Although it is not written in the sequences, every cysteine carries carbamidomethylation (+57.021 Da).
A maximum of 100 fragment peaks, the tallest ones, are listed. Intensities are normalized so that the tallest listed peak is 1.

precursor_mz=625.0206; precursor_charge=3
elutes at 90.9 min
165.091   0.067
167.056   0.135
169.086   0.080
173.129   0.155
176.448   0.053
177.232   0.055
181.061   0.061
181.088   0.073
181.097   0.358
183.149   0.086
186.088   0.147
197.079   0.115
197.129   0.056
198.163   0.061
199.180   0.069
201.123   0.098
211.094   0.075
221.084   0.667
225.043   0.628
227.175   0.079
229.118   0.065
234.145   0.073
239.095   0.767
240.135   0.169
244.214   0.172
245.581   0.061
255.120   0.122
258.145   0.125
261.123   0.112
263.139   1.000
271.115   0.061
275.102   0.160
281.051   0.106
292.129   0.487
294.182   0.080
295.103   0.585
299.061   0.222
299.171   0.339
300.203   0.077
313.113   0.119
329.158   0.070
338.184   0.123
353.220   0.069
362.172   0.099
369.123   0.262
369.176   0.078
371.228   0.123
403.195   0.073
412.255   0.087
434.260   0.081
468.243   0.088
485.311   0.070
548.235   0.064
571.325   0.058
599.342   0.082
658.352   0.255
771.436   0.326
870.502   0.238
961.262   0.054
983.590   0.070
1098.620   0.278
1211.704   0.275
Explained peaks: [(234.145, "y2"), (434.260, "y4"), (571.325, "y5"), (658.352, "y6"), (771.436, "y7"), (870.502, "y8"), (983.590, "y9"), (1098.620, "y10"), (1211.704, "y11"), (292.129, "b2"), (275.102, "b2-NH3"), (240.135, "IGS-H2O internal"), (258.145, "IGS internal"), (299.171, "QIG internal"), (338.184, "LSH internal"), (371.228, "IGSI internal")]
Peptide candidates:
* YQIGSIIDIVLSHISSK (confidence 0.99)
Elemental formula: C85H141N21O26
Precursor error: +2.3 ppm
Matched intensity: 29%
Bonds covered: 10 of 16
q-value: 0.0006
Order not shown by the fragments: Y1-Q2, I3-I6, I14-S15, S16-K17

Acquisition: Taxonomy: Entamoeba histolytica HM-1:IMSS. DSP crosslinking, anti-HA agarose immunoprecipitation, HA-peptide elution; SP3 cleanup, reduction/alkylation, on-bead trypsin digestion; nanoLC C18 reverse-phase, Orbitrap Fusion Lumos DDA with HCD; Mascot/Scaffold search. Experimental condition: strain: HM-1:IMSS; material: trophozoites; genotype: empty vector (pEhEx-HA mock); treatment: DSP crosslinking; medium: BIS medium; extract: anti-HA co-immunoprecipitation eluate. Digestion protease: trypsin. The mass spectrometer used for acquisition was Orbitrap Fusion Lumos.